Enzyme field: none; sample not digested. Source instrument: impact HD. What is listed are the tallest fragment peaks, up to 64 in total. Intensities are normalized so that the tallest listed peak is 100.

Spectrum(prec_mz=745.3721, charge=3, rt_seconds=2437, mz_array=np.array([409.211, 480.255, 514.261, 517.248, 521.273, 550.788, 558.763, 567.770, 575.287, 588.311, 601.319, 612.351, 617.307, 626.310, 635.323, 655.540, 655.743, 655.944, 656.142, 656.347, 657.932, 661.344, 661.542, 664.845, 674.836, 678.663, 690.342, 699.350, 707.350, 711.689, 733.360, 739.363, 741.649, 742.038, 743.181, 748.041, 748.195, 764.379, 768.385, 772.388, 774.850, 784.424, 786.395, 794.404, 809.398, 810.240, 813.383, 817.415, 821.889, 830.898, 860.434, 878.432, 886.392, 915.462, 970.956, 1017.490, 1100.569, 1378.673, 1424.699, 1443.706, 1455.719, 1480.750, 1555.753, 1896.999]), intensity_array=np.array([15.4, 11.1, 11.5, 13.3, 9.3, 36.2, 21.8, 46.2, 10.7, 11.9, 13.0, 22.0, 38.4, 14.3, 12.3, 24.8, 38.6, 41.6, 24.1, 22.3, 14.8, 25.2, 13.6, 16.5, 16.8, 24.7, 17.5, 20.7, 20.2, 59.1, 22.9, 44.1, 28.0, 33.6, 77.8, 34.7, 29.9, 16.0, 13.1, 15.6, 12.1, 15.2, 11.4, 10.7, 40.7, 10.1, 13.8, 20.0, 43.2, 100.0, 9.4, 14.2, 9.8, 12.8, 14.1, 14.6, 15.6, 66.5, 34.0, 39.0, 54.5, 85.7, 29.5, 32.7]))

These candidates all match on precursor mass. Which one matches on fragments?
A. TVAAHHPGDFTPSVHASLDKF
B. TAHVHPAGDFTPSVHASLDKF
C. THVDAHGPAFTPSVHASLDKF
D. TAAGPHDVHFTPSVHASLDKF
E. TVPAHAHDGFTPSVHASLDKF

Which one? A, TVAAHHPGDFTPSVHASLDKF.

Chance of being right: 0.99
Fragment assignments: 409.21 y3 +DKF, 817.42 y7, 1100.57 y10 +PSV, 550.79 y10^2, 601.32 y11^2 +T, 674.84 y12^2 +F, 809.40 y15^2 +PGD, 1017.49 y19^2, 678.66 y19^3, 711.69 y20^3 +V, 480.26 b5, 617.31 b6 +H, 517.25 b10^2, 567.77 b11^2 +T, 813.38 b16^2, 970.96 b19^2 +SLD, 558.76 b11-18^2, 739.36 prec-18^3